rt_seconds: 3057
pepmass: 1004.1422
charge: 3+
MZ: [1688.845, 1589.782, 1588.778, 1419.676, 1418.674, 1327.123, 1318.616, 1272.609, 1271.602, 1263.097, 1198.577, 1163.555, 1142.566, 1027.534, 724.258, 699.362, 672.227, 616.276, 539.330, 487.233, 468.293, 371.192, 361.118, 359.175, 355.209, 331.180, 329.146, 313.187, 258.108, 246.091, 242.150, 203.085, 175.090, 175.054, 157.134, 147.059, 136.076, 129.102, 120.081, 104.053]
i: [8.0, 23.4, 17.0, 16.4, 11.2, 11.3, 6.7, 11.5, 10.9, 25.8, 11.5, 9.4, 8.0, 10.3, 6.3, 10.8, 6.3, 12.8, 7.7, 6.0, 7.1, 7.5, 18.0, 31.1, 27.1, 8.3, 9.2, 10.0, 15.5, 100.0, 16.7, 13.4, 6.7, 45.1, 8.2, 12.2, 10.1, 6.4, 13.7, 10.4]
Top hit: [Carbamyl]-MALQEAC[Carbamidomethyl]EAYLVGLFEDTNLC[Carbamidomethyl]AIHAK (99%)
Calculated mass: 3009.4035 Da | Intensity explained: 81% | Bonds covered: 14 of 25 | Protein: Histone H3.1 (H3C1, P68431)
Ions assigned:
104.053 → Imm-M
120.081 → Imm-F
129.102 → y1-18
136.076 → Imm-Y
147.059 → a1
175.054 → b1
242.150 → LQ internal
246.091 → b2
258.108 → QE internal
313.187 → ALQ internal
329.146 → QEA internal
331.180 → a3
355.209 → y3
359.175 → b3
361.118 → EAC[Carbamidomethyl] internal
371.192 → LQE internal
468.293 → y4
487.233 → b4
539.330 → y5
616.276 → b5
699.362 → y6
1027.534 → y9
1142.566 → y10
1271.602 → y11
1272.609 → y11 iso1
1418.674 → y12
1419.676 → y12 iso1
1588.778 → y14
1589.782 → y14 iso1

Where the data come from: In terms of species, the sample is from Homo sapiens. The sample: clinical group: histologically normal; time: fetal; material: ovary; extract: basic reversed-phase peptide fractionation; method: basic reversed-phase fractionation, LTQ Orbitrap Velos; fraction: 13. How were the ions fragmented? By HCD.